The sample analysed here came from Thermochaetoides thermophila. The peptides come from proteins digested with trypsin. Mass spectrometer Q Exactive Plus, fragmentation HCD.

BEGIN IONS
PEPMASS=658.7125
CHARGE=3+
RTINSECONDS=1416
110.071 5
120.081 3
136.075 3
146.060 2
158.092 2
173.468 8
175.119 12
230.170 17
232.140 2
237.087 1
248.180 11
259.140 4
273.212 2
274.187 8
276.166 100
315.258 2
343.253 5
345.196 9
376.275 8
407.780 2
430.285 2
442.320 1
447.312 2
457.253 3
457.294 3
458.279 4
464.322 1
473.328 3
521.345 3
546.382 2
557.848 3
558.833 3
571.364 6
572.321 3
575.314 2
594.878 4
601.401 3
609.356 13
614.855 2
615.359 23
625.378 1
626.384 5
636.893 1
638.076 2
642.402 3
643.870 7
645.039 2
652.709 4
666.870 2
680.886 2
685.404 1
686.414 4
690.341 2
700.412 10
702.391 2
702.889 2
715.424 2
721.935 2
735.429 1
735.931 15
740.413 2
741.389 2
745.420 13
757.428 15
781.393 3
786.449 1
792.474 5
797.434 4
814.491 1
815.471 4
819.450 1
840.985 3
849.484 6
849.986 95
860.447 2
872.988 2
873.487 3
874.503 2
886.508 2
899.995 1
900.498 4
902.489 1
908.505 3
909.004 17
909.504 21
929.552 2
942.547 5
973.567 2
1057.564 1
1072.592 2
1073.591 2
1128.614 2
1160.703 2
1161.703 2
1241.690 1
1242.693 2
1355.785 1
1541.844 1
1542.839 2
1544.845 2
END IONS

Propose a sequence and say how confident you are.
[TMT6plex]-DLLADK[TMT6plex]N[Deamidated]GLAIDTR 0.99

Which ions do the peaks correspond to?
* 158.092 = y1-NH3
* 175.119 = y1
* 230.170 = tag ion
* 259.140 = y2-NH3
* 276.166 = y2
* 345.196 = b1
* 430.285 = a2
* 458.279 = b2
* 557.848 = b6++
* 571.364 = b3
* 575.314 = y5
* 609.356 = y9++
* 615.359 = b7++
* 642.402 = b4
* 643.870 = b8++
* 652.709 = p-H2O+++
* 666.870 = y10++
* 700.412 = b9++
* 702.391 = y11++
* 702.889 = y11++ 13C
* 735.931 = b10++
* 745.420 = y7
* 757.428 = b5
* 792.474 = b11++
* 815.471 = y13++
* 840.985 = b12-H2O++
* 849.986 = b12++
* 860.447 = y8

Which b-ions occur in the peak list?
b1, b2, b3, b4, b5, b6, b7, b8, b9, b10, b11 and b12.